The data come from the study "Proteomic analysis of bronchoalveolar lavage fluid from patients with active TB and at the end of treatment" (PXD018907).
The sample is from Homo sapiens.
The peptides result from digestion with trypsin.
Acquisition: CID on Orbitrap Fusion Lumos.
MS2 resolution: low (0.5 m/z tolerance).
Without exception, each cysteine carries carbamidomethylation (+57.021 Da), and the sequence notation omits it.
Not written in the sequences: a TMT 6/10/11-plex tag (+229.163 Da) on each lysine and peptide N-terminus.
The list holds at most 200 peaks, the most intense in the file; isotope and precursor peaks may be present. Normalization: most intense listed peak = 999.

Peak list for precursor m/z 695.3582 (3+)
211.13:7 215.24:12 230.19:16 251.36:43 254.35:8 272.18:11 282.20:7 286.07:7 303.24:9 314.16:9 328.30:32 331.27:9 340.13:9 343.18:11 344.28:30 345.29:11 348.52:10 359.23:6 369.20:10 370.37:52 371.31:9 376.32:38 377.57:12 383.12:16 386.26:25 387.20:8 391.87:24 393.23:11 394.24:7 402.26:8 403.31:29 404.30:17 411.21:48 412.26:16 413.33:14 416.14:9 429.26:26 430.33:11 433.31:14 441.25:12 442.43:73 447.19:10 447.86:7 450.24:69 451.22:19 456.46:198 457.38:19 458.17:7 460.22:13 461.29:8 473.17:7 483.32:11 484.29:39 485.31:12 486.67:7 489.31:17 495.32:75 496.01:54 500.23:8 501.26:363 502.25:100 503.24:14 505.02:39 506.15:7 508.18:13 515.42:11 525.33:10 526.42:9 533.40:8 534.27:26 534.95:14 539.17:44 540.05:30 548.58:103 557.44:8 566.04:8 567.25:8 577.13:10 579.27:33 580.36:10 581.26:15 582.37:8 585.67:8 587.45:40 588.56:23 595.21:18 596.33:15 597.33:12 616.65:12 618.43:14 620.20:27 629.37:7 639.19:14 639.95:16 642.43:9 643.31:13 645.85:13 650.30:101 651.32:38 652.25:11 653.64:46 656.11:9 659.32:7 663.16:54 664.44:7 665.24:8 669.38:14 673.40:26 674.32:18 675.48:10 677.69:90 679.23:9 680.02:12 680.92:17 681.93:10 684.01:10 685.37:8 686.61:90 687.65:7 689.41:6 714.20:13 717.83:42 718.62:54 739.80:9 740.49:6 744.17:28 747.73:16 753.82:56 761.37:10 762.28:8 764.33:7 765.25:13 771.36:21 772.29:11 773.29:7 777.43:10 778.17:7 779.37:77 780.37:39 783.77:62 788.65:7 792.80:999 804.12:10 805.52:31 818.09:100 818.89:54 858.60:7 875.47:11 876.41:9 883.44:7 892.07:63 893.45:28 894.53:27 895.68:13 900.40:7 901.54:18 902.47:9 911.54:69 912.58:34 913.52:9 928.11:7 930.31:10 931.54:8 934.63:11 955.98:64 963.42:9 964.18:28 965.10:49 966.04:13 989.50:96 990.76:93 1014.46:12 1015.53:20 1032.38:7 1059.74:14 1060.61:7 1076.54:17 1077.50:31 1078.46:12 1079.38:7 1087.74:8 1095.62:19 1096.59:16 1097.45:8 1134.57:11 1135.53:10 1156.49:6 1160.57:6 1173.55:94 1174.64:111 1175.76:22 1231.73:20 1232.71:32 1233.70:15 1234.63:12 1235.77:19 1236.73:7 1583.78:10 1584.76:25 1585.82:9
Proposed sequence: RDPPSEPSPLEAEFQR
ID confidence: almost certain
Modifications: only the fixed ones
Bond coverage: 9 of 15
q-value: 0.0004
Neutral mass: 2083.053 Da
Residues the ladder does not order: P3-S5, P7-S8, P9-L10, F14-R16
Annotation: 386.26 b1, 387.20 b1 13C, 391.87 b5^2+, 450.24 y3, 451.22 y3 13C, 456.46 b6^2+, 484.29 b2-17, 485.31 b2-17 13C, 495.32 y8^2+, 501.26 b2, 502.25 b2 13C, 548.58 b8^2+, 579.27 y4, 580.36 y4 13C, 587.45 y10^2+, 650.30 y5, 651.32 y5 13C, 686.61 y12-18^2+, 717.83 b11^2+, 779.37 y6, 780.37 y6 13C, 792.80 y14^2+, 818.09 b13^2+, 893.45 b6-18, 911.54 b6, 912.58 b6 13C, 989.50 y8, 1077.50 b8-18, 1078.46 b8-18 13C, 1173.55 y10, 1174.64 b9-18, 1175.76 b9-18 13C